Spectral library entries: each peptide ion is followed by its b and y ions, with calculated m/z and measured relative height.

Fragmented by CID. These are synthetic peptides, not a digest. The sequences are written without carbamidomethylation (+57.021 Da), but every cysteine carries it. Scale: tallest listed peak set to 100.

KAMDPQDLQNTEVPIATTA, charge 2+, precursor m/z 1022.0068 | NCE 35
292.150 1 y3
331.180 1 b3
363.187 2 y4
446.207 9 b4
476.271 1 y5
514.247 1 b9++
543.260 1 b5
571.269 1 b10++
573.324 66 y6
671.318 2 b6
672.393 12 y7
686.314 1 b12++
735.848 7 b13++
784.375 5 b14++
786.345 11 b7
801.435 4 y8
840.917 12 b15++
876.435 39 b16++
899.429 10 b8
902.483 5 y9
926.959 36 b17++
977.483 32 b18++
1027.488 1 b9
1141.531 4 b10
1144.584 5 y11
1242.578 4 b11
1257.668 6 y12
1371.621 12 b12
1372.695 12 y13
1470.689 100 b13
1500.754 1 y14
1597.807 5 y15
1680.826 7 b15
1712.834 1 y16
1751.863 1 b16
1914.911 1 y18

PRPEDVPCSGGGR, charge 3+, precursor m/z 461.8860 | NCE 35
145.085 1 y3++
173.595 1 y4++
175.119 1 y1
176.111 1 b3++
217.111 1 y5++
232.140 1 y2
240.632 1 b4++
254.161 2 b2
289.162 2 y3
298.145 12 b5++
345.653 100 y7++
346.183 34 y4
347.680 25 b6++
351.214 1 b3
395.187 4 y8++
396.206 9 b7++
433.215 14 y5
452.701 3 y9++
476.221 11 b8++
480.257 1 b4
517.222 1 y10++
519.737 4 b9++
548.248 2 b10++
565.748 4 y11++
576.759 1 b11++
593.246 8 y6
595.283 10 b5
605.269 1 b12++
643.799 1 y12++
690.299 20 y7
694.352 51 b6
789.367 1 y8
791.405 1 b7
904.394 1 y9
951.435 1 b8
1033.437 1 y10
1038.467 1 b9

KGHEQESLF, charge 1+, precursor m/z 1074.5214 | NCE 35
323.183 1 b3
366.202 1 y3
452.225 9 b4
495.245 1 y4
580.284 7 b5
623.304 2 y5
709.326 23 b6
752.346 2 y6
796.358 16 b7
889.405 26 y7
909.442 100 b8
946.427 22 y8

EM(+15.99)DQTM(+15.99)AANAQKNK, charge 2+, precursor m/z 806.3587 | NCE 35
261.156 19 y2
389.251 14 y3
517.309 21 y4
520.171 8 b4
546.777 8 y10++
588.346 35 y5
610.806 37 y11++
621.218 2 b5
668.320 28 y12++
676.284 100 b12++
702.389 39 y6
733.306 28 b13++
741.837 82 y13++
773.426 31 y7
839.291 16 b7
844.464 29 y8
910.328 7 b8
1024.371 14 b9
1092.547 9 y10
1095.408 11 b10
1223.467 11 b11
1335.632 6 y12
1351.562 6 b12
1465.605 4 b13
1482.667 4 y13

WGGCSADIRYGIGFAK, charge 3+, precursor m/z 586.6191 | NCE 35
183.113 1 y3++
218.150 1 y2
244.108 1 b2
268.166 1 y5++
296.676 1 y6++
301.130 1 b3
365.218 1 y3
378.208 1 y7++
422.240 3 y4
456.259 8 y8++
461.160 1 b4
502.224 1 b9++
512.801 100 y9++
535.324 1 y5
548.192 2 b5
570.314 18 y10++
592.345 2 y6
605.833 6 y11++
612.267 1 b11++
619.229 1 b6
649.349 12 y12++
668.809 1 b12++
697.320 1 b13++
729.364 8 y13++
734.256 12 b7
755.409 3 y7
757.875 14 y14++
770.854 1 b14++
786.385 32 y15++
806.372 1 b15++
847.340 1 b8
911.510 1 y8
1003.441 1 b9
1024.594 1 y9
1139.621 1 y10
1210.658 1 y11
1297.690 1 y12
1336.610 1 b12
1393.632 1 b13

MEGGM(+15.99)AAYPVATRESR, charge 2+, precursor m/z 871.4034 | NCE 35
261.090 1 b2
262.151 10 y2
391.194 1 y3
458.254 4 y8++
522.169 2 b5
547.295 4 y4
575.304 4 y10++
610.823 11 y11++
648.342 4 y5
664.243 2 b7
676.310 2 b13++
684.340 4 y12++
712.851 4 y13++
719.379 6 y6
740.832 2 b14++
741.362 41 y14++
784.348 8 b15++
805.883 9 y15++
818.448 3 y7
827.306 100 b8
915.501 11 y8
924.359 2 b9
1023.427 1 b10
1078.564 8 y9
1094.464 2 b11
1149.601 3 y10
1220.638 3 y11
1351.613 2 b13
1424.695 1 y13
1480.656 15 b14
1481.717 3 y14
1567.688 4 b15

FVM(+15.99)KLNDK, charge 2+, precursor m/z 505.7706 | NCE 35
147.113 4 y1
245.137 3 y4++
247.144 23 b2
262.140 7 y2
309.184 1 y5++
318.183 2 b5++
375.204 5 b6++
376.183 17 y3
382.702 83 y6++
394.180 17 b3
432.236 41 y7++
432.718 41 b7++
489.267 47 y4
522.274 7 b4
617.362 33 y5
635.359 14 b5
749.401 11 b6
764.397 100 y6
863.466 10 y7
864.428 33 b7

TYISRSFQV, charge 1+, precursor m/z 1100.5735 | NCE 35
378.202 7 b3
393.213 2 y3
465.234 3 b4
480.245 1 y4
621.336 77 b5
636.346 15 y5
708.367 19 b6
723.378 18 y6
836.462 12 y7
855.436 39 b7
983.495 100 b8
999.526 18 y8

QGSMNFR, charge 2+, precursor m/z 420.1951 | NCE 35
175.119 18 y1
186.087 4 b2
273.119 3 b3
284.139 3 y4++
322.187 100 y2
327.655 25 y5++
356.166 2 y6++
404.160 8 b4
436.230 84 y3
518.203 1 b5
567.271 15 y4
654.303 12 y5
665.271 2 b6
711.324 5 y6